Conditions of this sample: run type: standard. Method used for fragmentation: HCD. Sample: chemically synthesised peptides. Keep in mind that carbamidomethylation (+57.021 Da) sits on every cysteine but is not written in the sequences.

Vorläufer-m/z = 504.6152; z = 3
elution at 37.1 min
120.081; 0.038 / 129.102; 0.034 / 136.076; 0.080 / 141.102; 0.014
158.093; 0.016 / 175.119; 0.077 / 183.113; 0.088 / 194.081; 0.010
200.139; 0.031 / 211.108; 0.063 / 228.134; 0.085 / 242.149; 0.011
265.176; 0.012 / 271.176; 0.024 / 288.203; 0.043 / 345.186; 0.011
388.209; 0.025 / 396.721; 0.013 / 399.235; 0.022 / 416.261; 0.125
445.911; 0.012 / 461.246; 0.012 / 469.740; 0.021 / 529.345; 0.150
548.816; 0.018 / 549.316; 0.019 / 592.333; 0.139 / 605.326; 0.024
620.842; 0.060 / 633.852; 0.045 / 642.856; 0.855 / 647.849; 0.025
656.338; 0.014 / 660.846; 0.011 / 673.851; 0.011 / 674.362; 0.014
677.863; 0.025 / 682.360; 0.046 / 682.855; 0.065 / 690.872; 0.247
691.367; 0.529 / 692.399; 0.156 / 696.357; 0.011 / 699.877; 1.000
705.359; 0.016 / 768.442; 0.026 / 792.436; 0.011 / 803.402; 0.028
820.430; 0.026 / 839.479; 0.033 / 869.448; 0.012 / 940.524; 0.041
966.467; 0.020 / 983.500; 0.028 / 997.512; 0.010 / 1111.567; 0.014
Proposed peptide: LNTSRTFYLQLR
Confidence in the match: 99%
Chemical formula: C68H110N20O19; Monoisotopic mass: 1510.8256 Da; Explained intensity: 84%; Residues the ladder does not order: none
Fragment matches:
120.081  imm(F)
136.076  imm(Y)
158.093  y1-NH3
175.119  y1
200.139  a2
211.108  b2-NH3
228.134  b2
242.149  int(LQ)
265.176  y4^2+
271.176  y2-NH3
288.203  y2
345.186  int(TSR)
399.235  y3-NH3
416.261  y3
529.345  y4
548.816  y8^2+
549.316  y8^2+ isotope
592.333  y9^2+
633.852  y10-H2O^2+
642.856  y10^2+
656.338  b6-NH3
660.846  b11-NH3^2+
690.872  y11-H2O^2+
691.367  y11-NH3^2+
699.877  y11^2+
792.436  a7
803.402  b7-NH3
820.430  b7
839.479  y6
940.524  y7
966.467  b8-NH3
983.500  b8